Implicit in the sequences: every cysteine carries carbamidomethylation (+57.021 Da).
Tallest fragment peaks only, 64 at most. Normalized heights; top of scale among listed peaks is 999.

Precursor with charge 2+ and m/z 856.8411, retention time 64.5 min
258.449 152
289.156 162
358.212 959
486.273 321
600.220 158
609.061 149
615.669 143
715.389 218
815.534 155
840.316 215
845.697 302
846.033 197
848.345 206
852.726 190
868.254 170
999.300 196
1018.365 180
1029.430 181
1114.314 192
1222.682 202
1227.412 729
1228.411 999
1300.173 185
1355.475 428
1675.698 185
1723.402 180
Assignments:
358.212,y(3)
486.273,y(4)
868.254,b(7)
999.300,b(8)
1114.314,b(9)
1227.412,b(10)
1355.475,b(11)
1228.411,b(10) iso1
Candidate peptides:
#1 [Formyl]-SYEDDDDMDLQPNK | doubtful
Observed mass: 1711.668 Da

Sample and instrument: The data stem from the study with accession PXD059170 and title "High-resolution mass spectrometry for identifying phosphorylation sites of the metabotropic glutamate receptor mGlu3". The sample was prepared from Homo sapiens. The sample: strain: HEK293F; material: purified mGlu3-beta-arrestin1-scFv30 protein complex; genotype: co-expression of FLAG-mGlu3, beta-arrestin1-scFv30 and GRK2; medium: SMM293-TII expression medium; time: 48 h post-transfection; extract: Fe-NTA phosphopeptide enrichment of tryptic digest. Digestion protease: trypsin. Instrument = Orbitrap Fusion; fragmentation = CID.